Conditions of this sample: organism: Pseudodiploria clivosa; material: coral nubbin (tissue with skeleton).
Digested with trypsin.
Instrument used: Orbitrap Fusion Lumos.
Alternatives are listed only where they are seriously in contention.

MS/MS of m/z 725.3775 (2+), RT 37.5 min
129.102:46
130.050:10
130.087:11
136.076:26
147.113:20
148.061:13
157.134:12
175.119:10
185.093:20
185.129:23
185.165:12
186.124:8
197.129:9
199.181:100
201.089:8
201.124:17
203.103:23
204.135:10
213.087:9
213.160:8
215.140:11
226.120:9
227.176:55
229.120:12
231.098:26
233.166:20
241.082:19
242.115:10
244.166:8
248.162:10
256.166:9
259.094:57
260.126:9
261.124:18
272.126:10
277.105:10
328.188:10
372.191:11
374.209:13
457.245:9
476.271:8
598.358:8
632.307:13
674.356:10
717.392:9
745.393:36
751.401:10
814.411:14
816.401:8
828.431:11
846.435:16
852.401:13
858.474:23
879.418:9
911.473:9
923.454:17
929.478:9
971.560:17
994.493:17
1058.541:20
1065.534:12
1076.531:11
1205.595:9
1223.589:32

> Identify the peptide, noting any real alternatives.
ILAGDKPYITTEE
Estimated probability: 0.99

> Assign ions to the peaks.
130.050 y1-H2O, 136.076 Y immonium, 148.061 y1, 199.181 a2, 227.176 b2, 259.094 y2-H2O, 277.105 y2, 372.191 AGDK internal, 374.209 PYI internal, 598.358 b6, 852.401 y7, 858.474 b8, 971.560 b9, 1223.589 y11